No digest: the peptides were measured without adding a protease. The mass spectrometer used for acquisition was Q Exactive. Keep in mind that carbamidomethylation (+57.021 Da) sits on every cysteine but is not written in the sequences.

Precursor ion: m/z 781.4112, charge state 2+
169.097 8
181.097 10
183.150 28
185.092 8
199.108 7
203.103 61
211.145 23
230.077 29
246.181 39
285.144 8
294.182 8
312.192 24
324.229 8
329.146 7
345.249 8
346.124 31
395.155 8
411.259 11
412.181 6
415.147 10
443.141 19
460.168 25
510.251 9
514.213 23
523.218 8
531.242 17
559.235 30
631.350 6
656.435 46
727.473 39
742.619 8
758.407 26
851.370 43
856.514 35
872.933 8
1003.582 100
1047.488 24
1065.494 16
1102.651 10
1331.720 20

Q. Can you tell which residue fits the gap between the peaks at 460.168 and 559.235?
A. Difference 99.067, in line with valine (V) (residue mass 99.068).

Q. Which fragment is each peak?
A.
- 246.181: y2
- 345.249: y3
- 656.435: y6
- 727.473: y7
- 856.514: y8
- 1003.582: y9
- 1102.651: y10
- 1331.720: y12
- 346.124: b3
- 460.168: b4
- 559.235: b5
- 443.141: b4-NH3
- 203.103: a2
- 531.242: a5
- 169.097: int. AP
- 181.097: int. PT-H2O
- 199.108: int. PT
- 230.077: int. DN
- 294.182: int. PTL-H2O
- 312.192: int. PTL
- 329.146: int. DNV
- 411.259: int. PTLV

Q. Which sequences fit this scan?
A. TEDNVFEAPTLVKV
Conf.: 0.99

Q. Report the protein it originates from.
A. CD166 antigen (Alcam, Q61490, Mus musculus), residues 117 to 130.

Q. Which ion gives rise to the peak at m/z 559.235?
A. The identity of the m/z 559.235 peak is b5: the first 5 residues (TEDNV), charge 1+.

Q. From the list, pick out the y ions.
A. y2, y3, y6, y7, y8, y9, y10 and y12.

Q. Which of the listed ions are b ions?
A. b3, b4 and b5.